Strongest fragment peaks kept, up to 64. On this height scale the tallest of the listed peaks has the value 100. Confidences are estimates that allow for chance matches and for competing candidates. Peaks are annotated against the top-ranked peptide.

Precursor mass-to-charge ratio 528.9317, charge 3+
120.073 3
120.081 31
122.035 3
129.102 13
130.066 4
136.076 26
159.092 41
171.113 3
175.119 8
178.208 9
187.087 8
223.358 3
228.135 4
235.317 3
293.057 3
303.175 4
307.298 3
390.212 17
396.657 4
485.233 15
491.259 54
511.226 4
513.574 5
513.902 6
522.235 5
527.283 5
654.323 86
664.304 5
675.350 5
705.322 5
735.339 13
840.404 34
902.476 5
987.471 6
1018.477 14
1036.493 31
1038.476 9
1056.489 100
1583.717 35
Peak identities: y1 +R = 175.119; y2 +Q = 303.175; y3 +S = 390.212; y4 +T = 491.259; y5 +Y = 654.323; y6 +W = 840.404; y7 +F = 987.471; b2 +IG = 171.113; b6 = 527.283; y7-H2O++ = 485.233; imm. F = 120.081; imm. Y = 136.076; imm. W = 159.092
Peptide matches:
1. IGADGLAFWYTSQR, high, 99%
Modifications: none
Calculated monoisotopic mass: 1583.7732 Da
Matched intensity: 52%
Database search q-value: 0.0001
Source protein: Protein ERGIC-53 (LOC113500159, A0A7E5W8Y5)
Position in protein: 102-115
Organism: Trichoplusia ni
Order not shown by the fragments: I1-G2, A3-L6

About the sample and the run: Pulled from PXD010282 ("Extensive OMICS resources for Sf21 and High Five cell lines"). The study covers Spodoptera frugiperda and Trichoplusia ni. Sample details: strain: High Five; material: cells; extract: tryptic peptides, high pH reversed-phase prefractionated; method: MaxQuant Andromeda peak list, HCD FTMS. Digestion of the proteins employed trypsin. Fragment peaks have been charge-reduced to 1+ wherever their charge could be determined.